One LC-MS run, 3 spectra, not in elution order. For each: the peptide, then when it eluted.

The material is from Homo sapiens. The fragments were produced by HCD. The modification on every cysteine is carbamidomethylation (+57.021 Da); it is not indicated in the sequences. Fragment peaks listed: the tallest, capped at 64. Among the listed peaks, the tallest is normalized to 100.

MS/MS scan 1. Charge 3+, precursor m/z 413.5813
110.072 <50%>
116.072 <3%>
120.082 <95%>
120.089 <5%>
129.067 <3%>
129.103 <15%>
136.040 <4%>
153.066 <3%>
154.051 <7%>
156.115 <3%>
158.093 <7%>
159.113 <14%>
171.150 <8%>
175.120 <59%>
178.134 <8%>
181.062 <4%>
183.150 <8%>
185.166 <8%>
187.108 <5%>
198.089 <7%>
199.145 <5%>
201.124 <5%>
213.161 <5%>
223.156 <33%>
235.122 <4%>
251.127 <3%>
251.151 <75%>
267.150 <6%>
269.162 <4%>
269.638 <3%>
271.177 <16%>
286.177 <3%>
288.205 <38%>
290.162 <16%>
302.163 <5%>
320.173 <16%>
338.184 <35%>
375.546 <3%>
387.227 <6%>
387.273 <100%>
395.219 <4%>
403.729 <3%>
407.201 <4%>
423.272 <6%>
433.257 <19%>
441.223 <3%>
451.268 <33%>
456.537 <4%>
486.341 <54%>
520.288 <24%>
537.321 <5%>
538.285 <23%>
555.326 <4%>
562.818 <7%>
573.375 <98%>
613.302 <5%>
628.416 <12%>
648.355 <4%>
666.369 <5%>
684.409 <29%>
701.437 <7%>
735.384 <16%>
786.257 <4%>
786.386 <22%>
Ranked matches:
* HLSLSQSVVLR, probability 99%
Labelled peaks:
m/z 110.072: imm. H
m/z 158.093: y1-NH3
m/z 159.113: int(SV-CO)
m/z 171.150: int(VV-CO)
m/z 175.120: y1
m/z 185.166: int(VL-CO)
m/z 187.108: int(SV)
m/z 199.145: int(VV)
m/z 201.124: int(LS)
m/z 213.161: int(VL)
m/z 223.156: a2
m/z 251.151: b2
m/z 271.177: y2-NH3
m/z 286.177: int(SVV)
m/z 288.205: y2
m/z 320.173: b3-H2O
m/z 338.184: b3
m/z 387.273: y3
m/z 423.272: a4
m/z 433.257: b4-H2O
m/z 451.268: b4
m/z 486.341: y4
m/z 520.288: b5-H2O
m/z 573.375: y5
m/z 648.355: b6-H2O
m/z 684.409: y6-NH3
m/z 701.437: y6
m/z 735.384: b7-H2O
tR = 43.8 min

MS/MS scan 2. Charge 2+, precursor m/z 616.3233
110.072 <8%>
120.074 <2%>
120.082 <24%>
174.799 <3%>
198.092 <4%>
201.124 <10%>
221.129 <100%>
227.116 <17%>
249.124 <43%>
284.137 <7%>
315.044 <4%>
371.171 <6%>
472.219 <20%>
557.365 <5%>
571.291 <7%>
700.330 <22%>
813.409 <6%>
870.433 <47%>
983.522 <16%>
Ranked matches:
* TFIGLEVTSGHA, probability 99%
Labelled peaks:
m/z 110.072: imm. H
m/z 120.082: imm. F
m/z 201.124: int(VT)
m/z 221.129: a2
m/z 227.116: y2
m/z 249.124: b2
m/z 284.137: y3
m/z 371.171: y4
m/z 472.219: y5
m/z 571.291: y6
m/z 700.330: y7
m/z 813.409: y8
m/z 870.433: y9
m/z 983.522: y10
tR = 49.5 min

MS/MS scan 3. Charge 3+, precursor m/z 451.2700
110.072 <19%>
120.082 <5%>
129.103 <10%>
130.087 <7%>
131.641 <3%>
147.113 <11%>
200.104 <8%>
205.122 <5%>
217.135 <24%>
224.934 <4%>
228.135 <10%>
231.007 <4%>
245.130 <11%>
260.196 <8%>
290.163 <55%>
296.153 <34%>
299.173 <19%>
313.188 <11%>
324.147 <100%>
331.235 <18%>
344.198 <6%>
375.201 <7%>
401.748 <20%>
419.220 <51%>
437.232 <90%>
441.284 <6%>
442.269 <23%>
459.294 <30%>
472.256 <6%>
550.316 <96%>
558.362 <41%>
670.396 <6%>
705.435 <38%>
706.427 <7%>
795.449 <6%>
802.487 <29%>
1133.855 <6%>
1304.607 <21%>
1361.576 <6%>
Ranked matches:
* HWILPFVQALK, probability 99%
Labelled peaks:
m/z 110.072: imm. H
m/z 120.082: imm. F
m/z 129.103: y1-H2O
m/z 130.087: y1-NH3
m/z 147.113: y1
m/z 200.104: int(QA)
m/z 217.135: int(PF-CO)
m/z 228.135: int(VQ)
m/z 245.130: int(PF)
m/z 260.196: y2
m/z 296.153: a2
m/z 299.173: int(VQA)
m/z 313.188: int(QAL)
m/z 324.147: b2
m/z 331.235: y3
m/z 344.198: int(PFV)
m/z 401.748: y7^2
m/z 419.220: b3-H2O
m/z 437.232: b3
m/z 441.284: y4-H2O
m/z 442.269: y4-NH3
m/z 459.294: y4
m/z 472.256: int(PFVQ)
m/z 550.316: b4
m/z 558.362: y5
m/z 705.435: y6
m/z 802.487: y7
tR = 64.6 min